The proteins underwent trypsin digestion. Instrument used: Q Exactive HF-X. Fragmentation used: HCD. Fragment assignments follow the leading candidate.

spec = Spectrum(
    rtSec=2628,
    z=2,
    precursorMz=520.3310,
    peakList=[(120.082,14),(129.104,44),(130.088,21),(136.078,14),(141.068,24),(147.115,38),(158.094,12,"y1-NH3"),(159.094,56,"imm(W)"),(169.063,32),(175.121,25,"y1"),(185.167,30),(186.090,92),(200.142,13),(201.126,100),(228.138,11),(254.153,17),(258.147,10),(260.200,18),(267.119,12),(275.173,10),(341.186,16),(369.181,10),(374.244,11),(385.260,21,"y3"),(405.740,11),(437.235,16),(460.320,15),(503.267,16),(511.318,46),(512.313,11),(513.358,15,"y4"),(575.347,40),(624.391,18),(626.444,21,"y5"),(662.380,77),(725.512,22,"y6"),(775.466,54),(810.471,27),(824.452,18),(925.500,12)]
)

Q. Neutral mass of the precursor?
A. 1038.647 Da, calculated as (m/z − 1.00728) × 2.

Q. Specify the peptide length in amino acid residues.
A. 8 amino acid residues.

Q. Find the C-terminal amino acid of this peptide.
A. Arginine [R].

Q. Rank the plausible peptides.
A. QWVLKPLR - very strong, 98%

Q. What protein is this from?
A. DNA mismatch repair protein MutS (mutS, A0ABS7V3E0, Leuconostoc gelidum), residues 300 to 307 (shared; other genes: 1).

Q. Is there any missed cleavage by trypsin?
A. Zero missed sites.